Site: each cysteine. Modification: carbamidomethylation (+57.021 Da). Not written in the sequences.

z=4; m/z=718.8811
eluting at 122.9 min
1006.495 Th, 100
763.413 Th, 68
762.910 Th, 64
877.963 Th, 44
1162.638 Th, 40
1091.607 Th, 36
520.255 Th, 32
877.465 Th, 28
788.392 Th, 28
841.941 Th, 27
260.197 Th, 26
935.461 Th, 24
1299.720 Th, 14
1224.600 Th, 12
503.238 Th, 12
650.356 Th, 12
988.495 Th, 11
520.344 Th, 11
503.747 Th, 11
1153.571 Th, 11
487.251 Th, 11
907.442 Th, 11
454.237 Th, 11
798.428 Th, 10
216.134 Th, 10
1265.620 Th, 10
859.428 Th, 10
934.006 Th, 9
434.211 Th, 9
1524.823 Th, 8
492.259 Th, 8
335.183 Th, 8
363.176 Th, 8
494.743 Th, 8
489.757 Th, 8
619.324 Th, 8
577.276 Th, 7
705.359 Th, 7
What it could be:
1) VGDSKPGFFAIASAPGAHAGSGQLEFLIK (0.90)
Chemical formula: C132H202N34O38
Error: +1.2 ppm
Matched intensity: 84%
Bonds covered: 13 of 28
From protein: FAD-binding FR-type domain-containing protein (CHLRE_01g000350v5, A0A2K3E4N1)
Species: Chlamydomonas reinhardtii
Measured neutral mass: 2871.495 Da
Residues whose order the peaks leave open: V1-K5, P6-F8, P15-A17, G20-E25, F26-L27, I28-K29
Ions assigned:
| m/z | ion |
|---|---|
| 1006.50 | b10 |
| 763.41 | y15++ isotope |
| 762.91 | y15++ |
| 877.96 | y18++ isotope |
| 1162.64 | y11 |
| 1091.61 | y10 |
| 520.26 | internal PGFFA |
| 877.47 | y18++ |
| 788.39 | b8 |
| 841.94 | y17++ |
| 260.20 | y2 |
| 935.46 | b9 |
| 1299.72 | y12 |
| 650.36 | y12++ |
| 988.50 | b10-H2O |
| 520.34 | y4 |
| 503.75 | b10++ |
| 487.25 | b5 |
| 798.43 | y16++ |
| 216.13 | internal SK |
| 934.01 | y19++ |
| 434.21 | internal PGAHA |
| 1524.82 | y15 |
| 363.18 | internal PGAH |
| 494.74 | b10-H2O++ |

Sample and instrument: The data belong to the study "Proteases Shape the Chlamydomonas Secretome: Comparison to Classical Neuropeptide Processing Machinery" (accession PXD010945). Sample species: Chlamydomonas reinhardtii. The sample: material: soluble secretome of mating gametes; extract: SDS-PAGE gel slice, tryptic digest. Peptides were produced with trypsin as the protease. What were the spectra measured on? Orbitrap Fusion.